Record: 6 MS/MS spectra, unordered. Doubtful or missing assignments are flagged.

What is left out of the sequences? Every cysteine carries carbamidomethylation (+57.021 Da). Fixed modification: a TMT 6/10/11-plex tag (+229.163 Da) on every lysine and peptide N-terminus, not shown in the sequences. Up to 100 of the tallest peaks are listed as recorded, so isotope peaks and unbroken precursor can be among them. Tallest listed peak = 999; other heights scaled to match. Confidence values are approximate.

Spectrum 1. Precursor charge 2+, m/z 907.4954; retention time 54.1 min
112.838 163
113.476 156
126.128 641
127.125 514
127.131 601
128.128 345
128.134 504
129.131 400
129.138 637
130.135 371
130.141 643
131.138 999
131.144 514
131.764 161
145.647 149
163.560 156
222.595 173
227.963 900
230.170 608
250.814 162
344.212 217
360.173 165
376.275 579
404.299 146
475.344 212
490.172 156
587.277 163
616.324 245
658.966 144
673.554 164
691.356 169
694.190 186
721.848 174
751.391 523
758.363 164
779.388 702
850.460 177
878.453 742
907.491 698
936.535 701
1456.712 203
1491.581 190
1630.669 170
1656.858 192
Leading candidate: NQSGYVPSNYVK
How sure: fairly high, 95%
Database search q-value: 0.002
Protein's organism: Drosophila melanogaster
Observed mass: 1812.976 Da
Peak identities: y1 at 376.275, y2 at 475.344, y6 at 936.535, b1 at 344.212, b4 at 616.324, b5 at 779.388, b6 at 878.453, a5 at 751.391, a6 at 850.460, precursor(2+) at 907.491, tag ion at 230.170, reporter at 126.128, reporter at 127.125, reporter at 127.131, reporter at 128.128, reporter at 128.134, reporter at 129.131, reporter at 129.138, reporter at 130.135, reporter at 130.141, reporter at 131.138, reporter at 131.144

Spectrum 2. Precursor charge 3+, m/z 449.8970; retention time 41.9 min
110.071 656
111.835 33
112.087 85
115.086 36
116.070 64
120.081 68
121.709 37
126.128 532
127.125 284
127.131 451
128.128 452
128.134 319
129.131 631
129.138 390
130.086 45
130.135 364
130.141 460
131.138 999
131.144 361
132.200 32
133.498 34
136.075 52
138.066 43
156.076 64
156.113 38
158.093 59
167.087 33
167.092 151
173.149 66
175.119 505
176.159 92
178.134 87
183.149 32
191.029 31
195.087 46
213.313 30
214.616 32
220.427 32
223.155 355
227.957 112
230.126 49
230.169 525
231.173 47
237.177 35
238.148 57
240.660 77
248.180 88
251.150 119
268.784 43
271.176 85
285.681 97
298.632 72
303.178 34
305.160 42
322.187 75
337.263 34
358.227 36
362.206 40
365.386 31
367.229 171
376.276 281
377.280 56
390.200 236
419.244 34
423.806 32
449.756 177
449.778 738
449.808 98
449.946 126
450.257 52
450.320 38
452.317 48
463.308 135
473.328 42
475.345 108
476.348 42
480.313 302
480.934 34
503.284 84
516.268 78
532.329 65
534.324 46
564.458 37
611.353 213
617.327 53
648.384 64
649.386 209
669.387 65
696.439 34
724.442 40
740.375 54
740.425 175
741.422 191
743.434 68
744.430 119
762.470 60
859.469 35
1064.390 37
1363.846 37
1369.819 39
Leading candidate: CINTNGHFR
How sure: fairly high, 90%
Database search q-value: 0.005
Protein's organism: Drosophila melanogaster
Observed mass: 1346.669 Da
Peak identities: y1 at 175.119, y2 at 322.187, y3(2+) at 230.126, y4 at 516.268, b1 at 390.200, b2 at 503.284, b3 at 617.327, y1-NH3 at 158.093, y2-NH3 at 305.160, a1 at 362.206, Imm-H at 110.071, Imm-R-NH3 at 112.087, Imm-F at 120.081, tag ion at 230.169, reporter at 126.128, reporter at 127.125, reporter at 127.131, reporter at 128.128, reporter at 128.134, reporter at 129.131, reporter at 129.138, reporter at 130.135, reporter at 130.141, reporter at 131.138, reporter at 131.144, tag ion isotope at 231.173

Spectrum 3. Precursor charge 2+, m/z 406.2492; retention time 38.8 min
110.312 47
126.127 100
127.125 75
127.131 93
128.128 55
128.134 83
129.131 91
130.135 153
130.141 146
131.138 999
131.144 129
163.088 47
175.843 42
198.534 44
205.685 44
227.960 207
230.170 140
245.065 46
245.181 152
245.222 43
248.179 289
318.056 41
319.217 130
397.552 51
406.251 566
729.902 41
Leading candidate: unassigned
Observed mass: 810.484 Da

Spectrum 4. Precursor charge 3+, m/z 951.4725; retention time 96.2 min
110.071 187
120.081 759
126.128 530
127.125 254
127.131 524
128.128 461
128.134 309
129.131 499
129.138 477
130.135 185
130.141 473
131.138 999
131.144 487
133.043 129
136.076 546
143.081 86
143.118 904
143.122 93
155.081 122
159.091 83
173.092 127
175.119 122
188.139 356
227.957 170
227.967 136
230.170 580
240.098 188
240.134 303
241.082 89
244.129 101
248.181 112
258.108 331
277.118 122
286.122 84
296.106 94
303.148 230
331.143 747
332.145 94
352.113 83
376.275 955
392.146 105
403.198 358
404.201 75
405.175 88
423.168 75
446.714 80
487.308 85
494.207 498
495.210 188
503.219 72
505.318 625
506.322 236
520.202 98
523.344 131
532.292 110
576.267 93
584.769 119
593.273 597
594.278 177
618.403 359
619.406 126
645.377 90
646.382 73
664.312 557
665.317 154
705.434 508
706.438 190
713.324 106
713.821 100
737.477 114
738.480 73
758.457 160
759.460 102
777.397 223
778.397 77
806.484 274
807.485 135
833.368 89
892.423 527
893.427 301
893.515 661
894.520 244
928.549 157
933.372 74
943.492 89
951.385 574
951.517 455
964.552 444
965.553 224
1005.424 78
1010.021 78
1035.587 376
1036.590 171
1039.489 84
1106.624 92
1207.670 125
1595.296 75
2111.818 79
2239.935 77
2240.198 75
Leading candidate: no reliable match
Observed mass: 2851.396 Da

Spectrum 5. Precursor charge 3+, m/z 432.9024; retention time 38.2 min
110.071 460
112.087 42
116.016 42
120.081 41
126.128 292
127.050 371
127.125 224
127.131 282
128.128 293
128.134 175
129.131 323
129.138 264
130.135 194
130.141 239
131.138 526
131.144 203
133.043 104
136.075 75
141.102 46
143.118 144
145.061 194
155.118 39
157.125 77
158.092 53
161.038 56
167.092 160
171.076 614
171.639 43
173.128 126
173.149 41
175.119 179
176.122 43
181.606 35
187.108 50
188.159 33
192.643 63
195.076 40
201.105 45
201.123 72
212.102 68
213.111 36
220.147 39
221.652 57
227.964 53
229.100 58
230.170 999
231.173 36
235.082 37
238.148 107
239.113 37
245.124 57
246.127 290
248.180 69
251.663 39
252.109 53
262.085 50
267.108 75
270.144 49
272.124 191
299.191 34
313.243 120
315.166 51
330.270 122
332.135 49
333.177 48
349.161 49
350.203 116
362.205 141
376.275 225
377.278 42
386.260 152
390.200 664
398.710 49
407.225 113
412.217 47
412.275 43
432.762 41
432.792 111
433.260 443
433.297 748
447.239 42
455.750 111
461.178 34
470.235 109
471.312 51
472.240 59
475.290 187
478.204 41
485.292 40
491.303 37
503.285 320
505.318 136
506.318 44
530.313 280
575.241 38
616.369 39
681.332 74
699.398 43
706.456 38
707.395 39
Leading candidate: unknown
Observed mass: 1295.685 Da

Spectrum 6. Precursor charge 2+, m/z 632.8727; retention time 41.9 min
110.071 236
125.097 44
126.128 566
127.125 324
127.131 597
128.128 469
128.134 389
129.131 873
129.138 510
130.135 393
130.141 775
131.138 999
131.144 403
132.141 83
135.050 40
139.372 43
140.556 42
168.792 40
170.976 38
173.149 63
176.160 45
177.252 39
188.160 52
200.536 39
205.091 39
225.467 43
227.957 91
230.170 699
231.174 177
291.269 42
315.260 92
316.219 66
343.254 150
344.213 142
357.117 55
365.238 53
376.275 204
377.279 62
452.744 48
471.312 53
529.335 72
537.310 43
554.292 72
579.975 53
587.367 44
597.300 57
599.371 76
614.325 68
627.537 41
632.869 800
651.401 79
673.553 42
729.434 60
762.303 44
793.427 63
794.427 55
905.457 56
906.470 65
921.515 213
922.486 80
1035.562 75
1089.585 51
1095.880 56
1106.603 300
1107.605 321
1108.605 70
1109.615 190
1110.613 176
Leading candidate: not identified
Observed mass: 1263.731 Da

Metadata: Organism: Drosophila melanogaster. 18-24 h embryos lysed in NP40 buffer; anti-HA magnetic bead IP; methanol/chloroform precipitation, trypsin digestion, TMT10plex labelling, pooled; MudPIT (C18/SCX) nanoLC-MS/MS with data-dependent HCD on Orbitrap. Conditions of this sample: material: embryos; time: 18-24 h after egg laying; extract: anti-HA immunoprecipitation; mixed conditions: BRWD3-HA IP and Oregon-R control IP, 3 replicates each. Proteolysis: trypsin. Acquired on Orbitrap Fusion with HCD.